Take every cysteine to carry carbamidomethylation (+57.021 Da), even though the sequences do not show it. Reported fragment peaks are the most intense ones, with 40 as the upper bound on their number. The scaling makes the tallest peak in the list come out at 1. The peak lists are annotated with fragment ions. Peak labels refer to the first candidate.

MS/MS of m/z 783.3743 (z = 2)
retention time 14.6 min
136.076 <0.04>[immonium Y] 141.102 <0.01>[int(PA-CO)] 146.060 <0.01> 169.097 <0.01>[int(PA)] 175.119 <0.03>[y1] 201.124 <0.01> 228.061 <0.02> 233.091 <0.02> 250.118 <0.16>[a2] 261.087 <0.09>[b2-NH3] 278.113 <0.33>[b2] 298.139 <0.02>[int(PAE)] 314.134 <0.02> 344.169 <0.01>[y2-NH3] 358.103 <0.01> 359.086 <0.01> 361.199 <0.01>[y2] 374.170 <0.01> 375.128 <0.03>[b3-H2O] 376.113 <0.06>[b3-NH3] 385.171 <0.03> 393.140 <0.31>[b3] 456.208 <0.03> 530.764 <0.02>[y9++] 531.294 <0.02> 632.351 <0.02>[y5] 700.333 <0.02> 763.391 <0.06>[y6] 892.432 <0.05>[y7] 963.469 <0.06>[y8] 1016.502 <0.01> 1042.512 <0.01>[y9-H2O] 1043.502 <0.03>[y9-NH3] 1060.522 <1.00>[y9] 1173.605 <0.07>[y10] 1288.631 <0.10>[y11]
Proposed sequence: NYDIPAEMTGLWR
Match confidence: 0.99
Mods: none
Formula: C70H104N18O21S
Calculated monoisotopic mass: 1564.7344 Da
Error: -0.2 ppm
Explained intensity: 92%
Bonds covered: 9 of 12
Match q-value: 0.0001
Measured neutral mass: 1564.734 Da

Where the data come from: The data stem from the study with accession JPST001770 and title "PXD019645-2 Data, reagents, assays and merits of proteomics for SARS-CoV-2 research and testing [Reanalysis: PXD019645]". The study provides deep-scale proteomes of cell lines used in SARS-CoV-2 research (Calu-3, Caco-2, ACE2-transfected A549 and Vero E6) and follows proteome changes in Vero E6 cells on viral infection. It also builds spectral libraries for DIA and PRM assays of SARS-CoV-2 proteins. Digestion enzyme: trypsin. Mass spectrometer used: Orbitrap Fusion Lumos.